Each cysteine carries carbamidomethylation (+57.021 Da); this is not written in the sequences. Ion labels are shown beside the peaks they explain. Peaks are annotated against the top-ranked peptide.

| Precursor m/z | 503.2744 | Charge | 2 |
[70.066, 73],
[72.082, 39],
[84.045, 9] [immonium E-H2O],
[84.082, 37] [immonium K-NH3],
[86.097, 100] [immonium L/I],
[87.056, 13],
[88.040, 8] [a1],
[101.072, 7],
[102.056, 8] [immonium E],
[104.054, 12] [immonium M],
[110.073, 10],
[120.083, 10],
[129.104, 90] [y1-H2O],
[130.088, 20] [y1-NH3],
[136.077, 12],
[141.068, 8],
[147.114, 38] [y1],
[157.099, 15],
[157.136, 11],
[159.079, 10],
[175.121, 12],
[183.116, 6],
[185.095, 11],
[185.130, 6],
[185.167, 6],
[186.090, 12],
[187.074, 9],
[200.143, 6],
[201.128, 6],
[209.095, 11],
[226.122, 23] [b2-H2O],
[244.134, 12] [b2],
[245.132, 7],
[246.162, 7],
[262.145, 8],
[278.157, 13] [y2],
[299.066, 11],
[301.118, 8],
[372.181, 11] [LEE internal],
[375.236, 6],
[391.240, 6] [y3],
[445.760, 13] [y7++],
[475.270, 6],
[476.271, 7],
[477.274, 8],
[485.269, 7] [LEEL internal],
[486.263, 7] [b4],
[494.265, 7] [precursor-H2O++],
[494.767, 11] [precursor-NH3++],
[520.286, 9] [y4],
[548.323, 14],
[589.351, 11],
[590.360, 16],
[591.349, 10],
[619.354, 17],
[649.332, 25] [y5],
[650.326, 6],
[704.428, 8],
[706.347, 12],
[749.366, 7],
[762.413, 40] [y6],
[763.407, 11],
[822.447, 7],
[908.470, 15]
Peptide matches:
#1 DKLEELMK (0.99)
Modified residues: none; Calculated mass: 1004.5212 Da; Explained intensity: 50%; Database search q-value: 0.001; From protein: Heat shock protein 105 kDa (HSPH1, Q92598); Position in protein: 690-697; Neutral mass: 1004.534 Da; Termini: one end was not made by the enzyme

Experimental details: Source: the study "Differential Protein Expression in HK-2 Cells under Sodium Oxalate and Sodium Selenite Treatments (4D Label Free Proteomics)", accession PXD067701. Organism(s): Homo sapiens. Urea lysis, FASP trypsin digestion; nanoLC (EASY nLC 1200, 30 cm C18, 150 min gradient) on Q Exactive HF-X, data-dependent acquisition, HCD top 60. Protein digestion was performed with trypsin. MS/MS fragmentation: HCD.